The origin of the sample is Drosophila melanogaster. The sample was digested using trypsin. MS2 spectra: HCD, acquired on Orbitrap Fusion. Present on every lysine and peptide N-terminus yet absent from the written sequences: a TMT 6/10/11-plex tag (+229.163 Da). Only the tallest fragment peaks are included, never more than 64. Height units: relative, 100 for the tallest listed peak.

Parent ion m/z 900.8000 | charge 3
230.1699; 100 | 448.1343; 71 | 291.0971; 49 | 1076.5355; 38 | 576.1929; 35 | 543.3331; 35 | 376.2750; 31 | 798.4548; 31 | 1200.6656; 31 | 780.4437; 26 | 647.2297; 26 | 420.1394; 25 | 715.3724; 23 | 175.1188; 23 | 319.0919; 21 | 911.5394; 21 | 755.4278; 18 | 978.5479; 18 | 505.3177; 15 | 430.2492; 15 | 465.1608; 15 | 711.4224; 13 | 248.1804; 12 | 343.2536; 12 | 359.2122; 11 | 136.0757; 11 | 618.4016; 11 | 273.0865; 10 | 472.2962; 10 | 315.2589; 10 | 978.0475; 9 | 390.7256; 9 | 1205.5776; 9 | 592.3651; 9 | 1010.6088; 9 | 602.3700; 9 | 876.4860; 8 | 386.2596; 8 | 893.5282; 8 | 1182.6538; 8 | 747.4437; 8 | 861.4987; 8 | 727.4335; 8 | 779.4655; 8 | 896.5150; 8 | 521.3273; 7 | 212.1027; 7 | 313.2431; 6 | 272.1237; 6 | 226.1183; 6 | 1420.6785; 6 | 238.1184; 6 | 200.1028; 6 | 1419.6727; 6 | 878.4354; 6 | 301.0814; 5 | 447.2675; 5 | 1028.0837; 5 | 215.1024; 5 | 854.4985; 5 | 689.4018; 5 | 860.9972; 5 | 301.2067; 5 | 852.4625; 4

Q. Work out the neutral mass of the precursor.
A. 2699.378 Da, from (m/z − 1.00728) × 3.

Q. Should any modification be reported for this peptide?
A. No modification to report.

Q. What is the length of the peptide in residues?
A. Residues: 23.

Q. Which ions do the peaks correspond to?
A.
y1 175.1188
y6 715.3724
y7 878.4354
y9 1076.5355
y10 1205.5776
y12 1419.6727
b1 301.2067
b2 430.2492
b3 543.3331
b5 711.4224
b6 798.4548
b7 911.5394
b8 1010.6088
b10 1182.6538
b6-H2O 780.4437
b7-H2O 893.5282
int. VGD 272.1237
imm(Y) 136.0757
intact tag 230.1699
y12 13C 1420.6785

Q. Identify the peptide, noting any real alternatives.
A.
- AELPASLVGDVDVEPTYPQTVDR (0.99)

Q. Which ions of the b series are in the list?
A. b1, b2, b3, b5, b6, b7, b8 and b10.

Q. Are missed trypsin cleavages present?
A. No, none.

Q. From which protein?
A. Large ribosomal subunit protein mL64 (CRIF, Q9VP13), residues 27 to 49.

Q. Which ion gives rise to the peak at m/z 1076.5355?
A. It is y9 at m/z 1076.5355: the last 9 residues (PTYPQTVDR), charge 1+.